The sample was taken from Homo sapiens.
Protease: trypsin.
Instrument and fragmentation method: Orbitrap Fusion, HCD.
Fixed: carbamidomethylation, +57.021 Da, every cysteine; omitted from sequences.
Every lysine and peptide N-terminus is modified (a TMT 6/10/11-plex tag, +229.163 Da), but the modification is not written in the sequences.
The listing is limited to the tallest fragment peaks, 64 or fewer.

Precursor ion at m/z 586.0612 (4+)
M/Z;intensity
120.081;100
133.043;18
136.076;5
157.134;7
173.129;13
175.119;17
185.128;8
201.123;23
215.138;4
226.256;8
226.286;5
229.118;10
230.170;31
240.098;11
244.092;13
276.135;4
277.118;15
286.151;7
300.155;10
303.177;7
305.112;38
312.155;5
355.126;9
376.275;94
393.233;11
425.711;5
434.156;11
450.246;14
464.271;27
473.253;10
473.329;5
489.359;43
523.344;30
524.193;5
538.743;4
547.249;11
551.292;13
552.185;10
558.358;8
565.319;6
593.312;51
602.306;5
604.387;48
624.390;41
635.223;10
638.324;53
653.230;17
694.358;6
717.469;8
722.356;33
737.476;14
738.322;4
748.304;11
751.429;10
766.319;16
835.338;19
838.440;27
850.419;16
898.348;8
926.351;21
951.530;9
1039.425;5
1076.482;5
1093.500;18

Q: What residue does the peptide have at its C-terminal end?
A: R, arginine.

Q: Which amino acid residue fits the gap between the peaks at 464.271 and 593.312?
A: The spacing of 129.041 matches glutamate (E), whose residue mass is 129.043.

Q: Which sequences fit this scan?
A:
* YAEEQQDLALLSISTFQR | 99%

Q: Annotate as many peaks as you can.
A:
ion	m/z
y1+ +R	175.119
y2+ +Q	303.177
y3+ +F	450.246
y4+ +T	551.292
y5+ +S	638.324
y7+ +SI	838.440
y8+ +L	951.530
b1+ +Y	393.233
b2+ +A	464.271
b3+ +E	593.312
b4+ +E	722.356
b5+ +Q	850.419
b7+ +QD	1093.500
y2-NH3+	286.151
b7-NH3+	1076.482
a3+	565.319
a4+	694.358
internal-DLA	300.155
immonium F	120.081
immonium Y	136.076
intact tag	230.170

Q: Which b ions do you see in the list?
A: b1, b2, b3, b4, b5 and b7.